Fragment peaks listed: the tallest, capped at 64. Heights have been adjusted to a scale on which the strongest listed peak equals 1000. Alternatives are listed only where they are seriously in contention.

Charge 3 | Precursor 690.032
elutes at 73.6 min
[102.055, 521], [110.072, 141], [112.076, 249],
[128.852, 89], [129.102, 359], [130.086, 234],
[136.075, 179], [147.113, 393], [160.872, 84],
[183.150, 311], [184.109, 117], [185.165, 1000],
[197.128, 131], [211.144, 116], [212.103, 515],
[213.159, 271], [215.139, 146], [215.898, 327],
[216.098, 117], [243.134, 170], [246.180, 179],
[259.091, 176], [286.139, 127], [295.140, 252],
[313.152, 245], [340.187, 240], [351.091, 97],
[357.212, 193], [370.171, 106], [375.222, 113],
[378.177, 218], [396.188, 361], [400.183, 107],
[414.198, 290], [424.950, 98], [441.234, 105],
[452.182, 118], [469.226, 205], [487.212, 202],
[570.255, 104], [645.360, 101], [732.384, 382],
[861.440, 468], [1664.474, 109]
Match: IVPNTTPLEEIESNK[Formyl]EVK
Confidence: 40%
Observed mass: 2067.074 Da
Identified fragments:
[102.055, 521] "immonium E", [110.072, 141] "unassigned", [112.076, 249] "unassigned",
[128.852, 89] "unassigned", [129.102, 359] "y1-18", [130.086, 234] "y1-17",
[136.075, 179] "unassigned", [147.113, 393] "y1", [160.872, 84] "unassigned",
[183.150, 311] "unassigned", [184.109, 117] "unassigned", [185.165, 1000] "a2",
[197.128, 131] "unassigned", [211.144, 116] "unassigned", [212.103, 515] "unassigned",
[213.159, 271] "b2", [215.139, 146] "unassigned", [215.898, 327] "unassigned",
[216.098, 117] "unassigned", [243.134, 170] "unassigned", [246.180, 179] "y2",
[259.091, 176] "unassigned", [286.139, 127] "unassigned", [295.140, 252] "int(PNT-18)",
[313.152, 245] "int(PNT)", [340.187, 240] "int(PLE)", [351.091, 97] "unassigned",
[357.212, 193] "y3-18", [370.171, 106] "unassigned", [375.222, 113] "y3",
[378.177, 218] "unassigned", [396.188, 361] "unassigned", [400.183, 107] "int(NK[Formyl]E)",
[414.198, 290] "int(PNTT)", [424.950, 98] "unassigned", [441.234, 105] "int(TPLE)",
[452.182, 118] "unassigned", [469.226, 205] "int(PLEE)", [487.212, 202] "int(ESNK[Formyl])",
[570.255, 104] "unassigned", [645.360, 101] "y5", [732.384, 382] "y6",
[861.440, 468] "y7", [1664.474, 109] "unassigned"

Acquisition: Sample origin: Methanocaldococcus jannaschii. Sample details: material: purified recombinant glutamine amidotransferase, in-gel tryptic peptides; genotype: D110N substitution. Protease: trypsin. Acquisition was done on Q Exactive HF.